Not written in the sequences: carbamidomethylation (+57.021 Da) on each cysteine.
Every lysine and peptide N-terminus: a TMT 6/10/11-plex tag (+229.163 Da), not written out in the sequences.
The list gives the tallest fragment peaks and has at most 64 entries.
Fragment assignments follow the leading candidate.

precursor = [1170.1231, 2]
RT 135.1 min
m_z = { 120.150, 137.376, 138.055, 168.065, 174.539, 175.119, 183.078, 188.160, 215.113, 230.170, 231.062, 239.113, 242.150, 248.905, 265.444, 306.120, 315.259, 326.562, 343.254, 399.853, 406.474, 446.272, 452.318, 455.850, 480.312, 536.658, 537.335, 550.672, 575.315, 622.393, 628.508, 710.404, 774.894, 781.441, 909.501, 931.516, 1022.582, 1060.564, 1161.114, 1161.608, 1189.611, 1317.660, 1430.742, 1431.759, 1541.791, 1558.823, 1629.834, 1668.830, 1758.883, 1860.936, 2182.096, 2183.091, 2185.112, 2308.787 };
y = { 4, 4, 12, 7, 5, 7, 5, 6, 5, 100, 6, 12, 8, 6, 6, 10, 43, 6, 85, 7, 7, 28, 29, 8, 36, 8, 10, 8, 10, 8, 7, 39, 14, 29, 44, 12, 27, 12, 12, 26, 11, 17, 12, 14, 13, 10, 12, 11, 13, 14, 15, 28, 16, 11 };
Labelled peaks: 175.119 (y1 +R), 446.272 (y4 +LTG), 575.315 (y5 +E), 931.516 (y9), 1060.564 (y10 +E), 1189.611 (y11 +E), 1317.660 (y12 +Q), 1430.742 (y13 +I), 1629.834 (y15 +AQ), 1758.883 (y16 +E), 343.254 (b1 +L), 480.312 (b2 +H), 710.404 (b4 +TE), 781.441 (b5 +A), 909.501 (b6 +Q), 1022.582 (b7 +I), 215.113 (y2-NH3), 1541.791 (y14-NH3), 774.894 (b12-H2O++), 315.259 (a1), 452.318 (a2), 1161.114 (p-H2O++), 1161.608 (p-NH3++), 239.113 (int. HT), 242.150 (int. QI), 230.170 (tag ion)
Candidate: LHTEAQIQEEGTVVELTGR (99%)
Molecular formula: C97[13C]4H168N27[15N]O35; Calculated monoisotopic mass: 2338.2331 Da; Explained intensity: 72%; Bond coverage: 13 of 18; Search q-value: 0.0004; Protein match: Alpha-2-macroglobulin (A2M, P01023); Protein positions: 320-338; Taxon: Homo sapiens

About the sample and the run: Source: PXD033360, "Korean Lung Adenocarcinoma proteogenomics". The sample under study is from Homo sapiens. Conditions of this sample: material: lung tissue; clinical group: never-smoker lung adenocarcinoma without EGFR or ALK alteration; extract: tryptic peptides, high-pH reversed-phase fraction, global proteome; fraction: 20. Digested with trypsin. Acquisition: HCD on Q Exactive.